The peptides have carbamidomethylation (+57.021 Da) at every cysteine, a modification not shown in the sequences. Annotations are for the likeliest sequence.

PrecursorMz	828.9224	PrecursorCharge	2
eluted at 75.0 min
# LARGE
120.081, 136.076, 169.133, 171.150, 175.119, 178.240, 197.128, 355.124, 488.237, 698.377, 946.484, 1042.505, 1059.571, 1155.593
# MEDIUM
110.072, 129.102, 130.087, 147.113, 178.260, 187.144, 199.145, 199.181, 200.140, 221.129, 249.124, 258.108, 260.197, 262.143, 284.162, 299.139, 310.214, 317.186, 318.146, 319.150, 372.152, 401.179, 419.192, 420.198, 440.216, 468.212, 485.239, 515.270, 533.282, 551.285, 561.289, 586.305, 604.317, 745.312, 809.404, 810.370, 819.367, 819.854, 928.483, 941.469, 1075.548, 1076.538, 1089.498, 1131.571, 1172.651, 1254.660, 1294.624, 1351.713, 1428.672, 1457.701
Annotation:
147.113  y1 +K
262.143  y2 +D
488.237  y4 +PE
698.377  y6 +PL
941.469  y8 +DQ
1042.505  y9 +T
1155.593  y10 +I
1254.660  y11 +V
1351.713  y12 +P
129.102  y1-H2O
130.087  y1-NH3
809.404  y7-NH3
310.214  internal-PVI
120.081  Imm-F
Leading candidate: TGFPVITDQPLPEDK (strong)
Modifications: none; Monoisotopic mass: 1655.8407 Da; Precursor mass error: -6.3 ppm; Intensity explained: 27%; Bonds covered: 9 of 14; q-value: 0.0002; Measured neutral mass: 1655.830 Da; Termini: one end was not made by the enzyme

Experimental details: This one is from Moorella thermoacetica ATCC 39073. Sample conditions: strain: ATCC 39073. Proteolysis was carried out with trypsin. Acquisition: HCD on Orbitrap Fusion Lumos.